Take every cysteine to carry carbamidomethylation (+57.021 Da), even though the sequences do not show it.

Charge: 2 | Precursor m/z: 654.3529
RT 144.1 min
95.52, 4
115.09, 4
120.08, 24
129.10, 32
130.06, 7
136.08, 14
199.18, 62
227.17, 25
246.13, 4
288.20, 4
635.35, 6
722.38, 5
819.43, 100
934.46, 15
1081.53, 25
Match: LIFDPSSYLPR - 0.99
Monoisotopic mass: 1306.6921 Da | Precursor mass error: -0.7 ppm | Share of listed intensity explained: 83% | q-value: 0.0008 | Measured neutral mass: 1306.691 Da
What each peak is: 120.08 (immonium F), 136.08 (immonium Y), 199.18 (a2), 227.17 (b2), 635.35 (y5), 722.38 (y6), 819.43 (y7), 934.46 (y8), 1081.53 (y9)

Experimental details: Protein cleavage by trypsin. MS used: Q Exactive Plus.